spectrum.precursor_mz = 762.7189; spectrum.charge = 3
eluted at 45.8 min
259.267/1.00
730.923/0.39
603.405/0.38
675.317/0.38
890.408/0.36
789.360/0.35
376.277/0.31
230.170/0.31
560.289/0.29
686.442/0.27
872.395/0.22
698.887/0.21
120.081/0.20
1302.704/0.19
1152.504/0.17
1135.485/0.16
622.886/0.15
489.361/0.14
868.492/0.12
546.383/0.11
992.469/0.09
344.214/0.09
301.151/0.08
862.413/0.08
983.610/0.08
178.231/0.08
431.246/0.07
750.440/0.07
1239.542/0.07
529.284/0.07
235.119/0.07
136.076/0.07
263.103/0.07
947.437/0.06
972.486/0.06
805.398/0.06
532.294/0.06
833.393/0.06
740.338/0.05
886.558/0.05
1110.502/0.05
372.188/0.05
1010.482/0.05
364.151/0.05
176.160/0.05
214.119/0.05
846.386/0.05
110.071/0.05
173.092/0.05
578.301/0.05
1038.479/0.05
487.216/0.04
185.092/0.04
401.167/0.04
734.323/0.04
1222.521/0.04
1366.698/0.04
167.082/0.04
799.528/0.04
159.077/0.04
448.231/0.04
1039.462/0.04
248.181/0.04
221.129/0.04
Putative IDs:
- AEGQNPHVNYEPSIM(+15.99)GGLK(+229.16) 0.99
Modifications: oxidation on M15 and a TMT 6/10/11-plex tag on K19
Chemical formula: C96[13C]4H157N26[15N]O32S
Monoisotopic mass: 2285.1313 Da
Precursor mass error: +1.6 ppm
Bond coverage: 10 of 18
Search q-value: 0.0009
Measured neutral mass: 2285.135 Da
Peak assignments: {"603.405": "y4+", "376.277": "y1+", "230.170": "tag ion", "686.442": "y5-CH4SO+", "489.361": "y2+", "546.383": "y3+", "983.610": "y8-CH4SO+", "750.440": "y5+", "1239.542": "b11+", "136.076": "Imm-Y", "947.437": "b9+", "805.398": "a8+", "833.393": "b8+", "740.338": "int PHVNYE", "886.558": "y7-CH4SO+", "1110.502": "b10+", "110.071": "Imm-H", "173.092": "a2+", "734.323": "b7+", "1222.521": "b11-NH3+", "799.528": "y6-CH4SO+", "448.231": "int NPHV"}

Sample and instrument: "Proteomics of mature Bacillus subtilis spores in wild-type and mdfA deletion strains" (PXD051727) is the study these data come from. The sample under study is from Bacillus subtilis PY79. The sample: strain: PY79; material: mature spores; extract: high pH reversed-phase peptide fraction; fraction: 2. Digestion protease: trypsin. Spectrometer: Orbitrap Fusion.